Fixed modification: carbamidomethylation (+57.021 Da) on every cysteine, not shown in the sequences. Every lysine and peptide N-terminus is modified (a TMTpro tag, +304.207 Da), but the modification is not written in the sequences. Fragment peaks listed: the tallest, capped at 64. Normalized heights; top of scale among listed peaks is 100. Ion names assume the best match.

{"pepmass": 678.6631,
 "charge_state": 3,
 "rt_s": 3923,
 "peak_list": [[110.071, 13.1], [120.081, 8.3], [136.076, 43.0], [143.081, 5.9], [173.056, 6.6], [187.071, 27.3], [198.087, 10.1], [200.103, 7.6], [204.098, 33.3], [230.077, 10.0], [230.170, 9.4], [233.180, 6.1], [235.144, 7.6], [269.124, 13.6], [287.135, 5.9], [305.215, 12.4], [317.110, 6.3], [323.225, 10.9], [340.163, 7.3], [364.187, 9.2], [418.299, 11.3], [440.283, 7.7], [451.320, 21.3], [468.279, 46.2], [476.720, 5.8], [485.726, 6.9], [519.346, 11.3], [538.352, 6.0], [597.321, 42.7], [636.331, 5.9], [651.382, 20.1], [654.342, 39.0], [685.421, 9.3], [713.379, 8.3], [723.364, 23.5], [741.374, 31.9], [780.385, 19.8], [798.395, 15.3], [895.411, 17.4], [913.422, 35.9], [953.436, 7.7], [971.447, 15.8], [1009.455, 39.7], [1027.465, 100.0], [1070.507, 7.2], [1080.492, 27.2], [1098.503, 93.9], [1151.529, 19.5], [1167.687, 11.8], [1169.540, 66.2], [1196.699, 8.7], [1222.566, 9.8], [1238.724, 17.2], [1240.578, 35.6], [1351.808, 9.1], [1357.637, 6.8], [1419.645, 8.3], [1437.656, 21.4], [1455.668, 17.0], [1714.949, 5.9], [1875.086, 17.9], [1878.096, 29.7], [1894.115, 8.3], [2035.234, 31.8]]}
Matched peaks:
* 204.098 = y2 +AN
* 1437.656 = y16
* 468.279 = b1 +Y
* 597.321 = b2 +E
* 654.342 = b3 +G
* 741.374 = b4 +S
* 798.395 = b5 +G
* 913.422 = b6 +D
* 1027.465 = b8 +GG
* 1098.503 = b9 +A
* 1169.540 = b10 +A
* 1240.578 = b11 +A
* 1455.668 = b13 +QS
* 187.071 = y2-NH3
* 1419.645 = y16-H2O
* 636.331 = b3-H2O
* 723.364 = b4-H2O
* 780.385 = b5-H2O
* 895.411 = b6-H2O
* 1009.455 = b8-H2O
* 1080.492 = b9-H2O
* 1151.529 = b10-H2O
* 1222.566 = b11-H2O
* 440.283 = a1
* 713.379 = a4
* 1070.507 = a9
* 143.081 = internal AA
* 173.056 = internal GD
* 200.103 = internal AQ
* 230.077 = internal GDG
* 269.124 = internal AQS-H2O
* 287.135 = internal AQS
* 317.110 = internal GSGD
* 364.187 = internal SLY
* 136.076 = imm(Y)
* 305.215 = tag ion
Matches: {"YEGSGDGGAAAQSLYVAN": 0.99}
Molecular formula: C81[13C]7H133N21[15N]2O32 | Calculated mass: 2032.9663 Da | Cleavages seen: 12 of 17 | Protein match: Fructose-bisphosphate aldolase C (Aldoc, P09117) | Location: 343-360 | Taxon: Rattus norvegicus | Measured neutral mass: 2032.967 Da | Specificity: one end was not made by the enzyme | Residues whose order the peaks leave open: Q12-S13, L14-V16, A17-N18

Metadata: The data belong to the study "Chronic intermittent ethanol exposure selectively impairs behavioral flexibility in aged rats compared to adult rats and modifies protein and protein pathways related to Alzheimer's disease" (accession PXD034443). Taxonomy: Rattus norvegicus. Recorded for this sample: material: hippocampus; time: aged (70 weeks old at start); tmt mix: ethanol gavage and water gavage rats; fraction: 13. Protease used: trypsin. MS used: Q Exactive HF.